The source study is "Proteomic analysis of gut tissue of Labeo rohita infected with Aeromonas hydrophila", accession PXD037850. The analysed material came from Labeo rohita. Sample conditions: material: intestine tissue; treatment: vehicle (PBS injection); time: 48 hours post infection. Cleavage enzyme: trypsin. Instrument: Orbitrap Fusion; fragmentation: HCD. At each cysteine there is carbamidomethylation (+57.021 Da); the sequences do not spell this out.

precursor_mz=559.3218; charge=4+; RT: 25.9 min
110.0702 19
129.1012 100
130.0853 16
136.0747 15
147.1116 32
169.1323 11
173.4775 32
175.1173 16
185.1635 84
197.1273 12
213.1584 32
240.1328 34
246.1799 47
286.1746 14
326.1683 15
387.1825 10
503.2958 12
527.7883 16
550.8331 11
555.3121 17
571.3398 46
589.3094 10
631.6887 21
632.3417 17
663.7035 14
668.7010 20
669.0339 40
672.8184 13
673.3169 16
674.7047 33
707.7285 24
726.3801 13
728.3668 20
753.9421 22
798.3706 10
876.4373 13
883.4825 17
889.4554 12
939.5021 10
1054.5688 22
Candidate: LVEKEEPVKKPEEKPVEVK
Probability: 0.90
Could also be: -
Formula: C101H172N24O32; Calculated monoisotopic mass: 2233.2569 Da; Mass error: +0.5 ppm; Matched intensity: 64%; Measured neutral mass: 2233.258 Da; Residues whose order the peaks leave open: K4-E6, P7-K10, P11-K14, P15-E17
Annotated peaks:
129.1012  y1-H2O
185.1635  a2
246.1799  y2
571.3398  y5
674.7047  y17³⁺
147.1116  y1
213.1584  b2
707.7285  y18³⁺
1054.5688  y9
753.9421  y13²⁺
631.6887  y16³⁺
555.3121  b14³⁺
130.0853  y1-NH3
527.7883  y9²⁺
326.1683  int EPV
286.1746  y5²⁺
663.7035  b17³⁺
197.1273  int PV
169.1323  int PV-CO
939.5021  y8-H2O
387.1825  int EKE